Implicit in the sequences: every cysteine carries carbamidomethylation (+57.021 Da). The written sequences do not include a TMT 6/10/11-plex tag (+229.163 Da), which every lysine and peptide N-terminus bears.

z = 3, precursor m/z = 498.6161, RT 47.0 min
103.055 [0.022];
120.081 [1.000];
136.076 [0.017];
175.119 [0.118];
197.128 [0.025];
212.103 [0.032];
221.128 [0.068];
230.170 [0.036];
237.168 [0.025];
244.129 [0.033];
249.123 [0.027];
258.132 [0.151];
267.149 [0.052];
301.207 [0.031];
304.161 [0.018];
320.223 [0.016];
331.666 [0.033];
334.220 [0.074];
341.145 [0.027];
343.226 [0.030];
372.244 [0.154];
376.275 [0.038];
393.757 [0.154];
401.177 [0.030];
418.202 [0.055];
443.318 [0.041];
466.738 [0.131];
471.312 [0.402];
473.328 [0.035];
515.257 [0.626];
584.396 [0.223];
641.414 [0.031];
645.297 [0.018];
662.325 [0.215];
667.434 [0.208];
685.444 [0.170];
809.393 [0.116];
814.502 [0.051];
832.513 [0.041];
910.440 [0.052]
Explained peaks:
175.119	y1 +R
304.161	y2 +E
418.202	y3 +N
515.257	y4 +P
258.132	y4(2+)
662.325	y5 +F
331.666	y5(2+)
809.393	y6 +F
910.440	y7 +T
301.207	b1 +A
372.244	b2 +A
471.312	b3 +V
584.396	b4 +L
685.444	b5 +T
832.513	b6 +F
401.177	y3-17
645.297	y5-17
667.434	b5-18
814.502	b6-18
443.318	a3
212.103	int PN
221.128	int TF-28
249.123	int TF
341.145	int PNE
120.081	immonium F
230.170	intact tag
Top candidate: AAVLTFFPNER
Match confidence: secure
Modifications: only the fixed ones; Formula: C67[13C]4H109N16[15N]O18; Monoisotopic mass: 1492.8241 Da; Error: +1.6 ppm; Share of listed intensity explained: 85%; Protein match: PPM-type phosphatase domain-containing protein (E8L03_11380, A0ABX6NHG9); Species: Oceanidesulfovibrio marinus; Precursor neutral mass: 1492.826 Da; Order not shown by the fragments: none

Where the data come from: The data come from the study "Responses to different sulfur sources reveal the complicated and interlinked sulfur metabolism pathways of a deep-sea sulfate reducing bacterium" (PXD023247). The sample derives from Oceanidesulfovibrio marinus. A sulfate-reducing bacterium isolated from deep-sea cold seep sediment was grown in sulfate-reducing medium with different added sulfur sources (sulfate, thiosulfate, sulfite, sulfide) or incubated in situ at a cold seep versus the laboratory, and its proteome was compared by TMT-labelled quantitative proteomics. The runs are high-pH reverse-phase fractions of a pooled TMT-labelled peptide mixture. Sample conditions: run type: fraction series; strain: CS1; material: cells. Peptides were produced with trypsin as the protease. Instrument used: Q Exactive Plus. Fragmentation used: HCD.